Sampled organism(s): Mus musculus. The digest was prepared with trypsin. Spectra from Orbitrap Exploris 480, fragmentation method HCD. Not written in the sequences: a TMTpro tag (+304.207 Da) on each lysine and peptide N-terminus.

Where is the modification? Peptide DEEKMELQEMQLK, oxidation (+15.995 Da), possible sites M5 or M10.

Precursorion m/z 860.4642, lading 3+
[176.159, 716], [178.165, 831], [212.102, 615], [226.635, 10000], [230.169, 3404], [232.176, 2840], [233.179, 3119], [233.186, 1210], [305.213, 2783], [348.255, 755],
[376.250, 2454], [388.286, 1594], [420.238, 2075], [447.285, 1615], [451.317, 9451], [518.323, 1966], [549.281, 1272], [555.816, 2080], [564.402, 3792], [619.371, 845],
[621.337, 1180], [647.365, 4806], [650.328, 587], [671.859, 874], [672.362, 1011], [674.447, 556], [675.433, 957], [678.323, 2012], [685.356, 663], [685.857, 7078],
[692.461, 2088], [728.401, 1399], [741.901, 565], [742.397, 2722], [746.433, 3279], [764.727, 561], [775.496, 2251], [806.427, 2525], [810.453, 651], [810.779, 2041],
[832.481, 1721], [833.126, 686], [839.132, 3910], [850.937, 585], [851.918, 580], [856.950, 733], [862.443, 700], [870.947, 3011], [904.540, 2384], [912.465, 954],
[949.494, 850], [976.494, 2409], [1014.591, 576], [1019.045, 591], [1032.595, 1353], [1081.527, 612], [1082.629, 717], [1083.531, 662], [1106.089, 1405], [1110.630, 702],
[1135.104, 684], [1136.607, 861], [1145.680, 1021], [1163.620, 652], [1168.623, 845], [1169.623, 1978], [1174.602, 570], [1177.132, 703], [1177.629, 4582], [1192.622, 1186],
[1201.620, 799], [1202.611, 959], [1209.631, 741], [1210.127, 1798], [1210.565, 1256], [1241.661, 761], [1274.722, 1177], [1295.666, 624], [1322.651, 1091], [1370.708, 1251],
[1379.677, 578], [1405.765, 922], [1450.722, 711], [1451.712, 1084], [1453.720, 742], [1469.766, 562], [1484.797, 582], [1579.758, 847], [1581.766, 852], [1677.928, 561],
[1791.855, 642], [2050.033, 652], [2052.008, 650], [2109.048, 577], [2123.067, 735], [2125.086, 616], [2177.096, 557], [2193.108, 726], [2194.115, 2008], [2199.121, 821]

The ion evidence from b6++ at 685.857, b7++ at 742.397 and b9++ at 870.947 matches a modified M10 and not a modification on M5. The modification is placed on M10, which gives DEEKMELQEM[Oxidation]QLK.

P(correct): 99%
Interpreted peaks: 305.213 -> tag ion, 420.238 -> b1+, 451.317 -> y1+, 549.281 -> b2+, 555.816 -> b4++, 564.402 -> y2+, 621.337 -> b5++, 650.328 -> a3+, 674.447 -> y3-H2O+, 675.433 -> y3-NH3+, 678.323 -> b3+, 685.857 -> b6++, 692.461 -> y3+, 742.397 -> b7++, 775.496 -> y4-CH4SO+, 806.427 -> b8++, 839.132 -> prec-CH4SO+++, 862.443 -> b9-NH3++, 870.947 -> b9++, 904.540 -> y5-CH4SO+, 1032.595 -> y6-CH4SO+, 1082.629 -> a4+, 1110.630 -> b4+, 1145.680 -> y7-CH4SO+, 1241.661 -> b5+, 1274.722 -> y8-CH4SO+, 1370.708 -> b6+, 1405.765 -> y9-CH4SO+, 1469.766 -> y9+